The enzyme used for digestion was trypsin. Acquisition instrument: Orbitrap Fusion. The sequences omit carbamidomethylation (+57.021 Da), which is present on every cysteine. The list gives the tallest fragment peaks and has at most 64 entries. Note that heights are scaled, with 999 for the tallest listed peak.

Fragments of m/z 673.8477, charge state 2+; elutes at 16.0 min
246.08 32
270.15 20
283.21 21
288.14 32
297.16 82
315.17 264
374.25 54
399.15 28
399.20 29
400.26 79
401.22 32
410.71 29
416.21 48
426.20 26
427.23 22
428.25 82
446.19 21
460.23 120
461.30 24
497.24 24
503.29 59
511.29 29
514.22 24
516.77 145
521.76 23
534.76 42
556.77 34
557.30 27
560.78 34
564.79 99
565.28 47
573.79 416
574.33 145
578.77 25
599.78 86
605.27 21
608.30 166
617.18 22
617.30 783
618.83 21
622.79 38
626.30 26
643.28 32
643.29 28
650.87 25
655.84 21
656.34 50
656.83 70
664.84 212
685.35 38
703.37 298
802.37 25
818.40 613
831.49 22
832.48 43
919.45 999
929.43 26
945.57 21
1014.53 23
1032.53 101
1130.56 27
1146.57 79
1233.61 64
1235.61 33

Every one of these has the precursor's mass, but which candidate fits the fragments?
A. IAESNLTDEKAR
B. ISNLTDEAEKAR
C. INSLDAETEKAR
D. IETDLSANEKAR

Option B: ISNLTDEAEKAR.

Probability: 99%
Identified fragments:
b3-H2O+: 297.16
b3+: 315.17
y3+: 374.25
a4+: 400.26
SNLT internal: 416.21
b4+: 428.25
y8++: 460.23
y4+: 503.29
b5-H2O+: 511.29
y9++: 516.77
y5-NH3+: 557.30
y10-H2O++: 564.79
y10-NH3++: 565.28
y10++: 573.79
y5+: 574.33
y11-H2O++: 608.30
y11++: 617.30
precursor-H2O++: 664.84
y6+: 703.37
y7+: 818.40
y8+: 919.45
y9+: 1032.53
y10+: 1146.57
y11+: 1233.61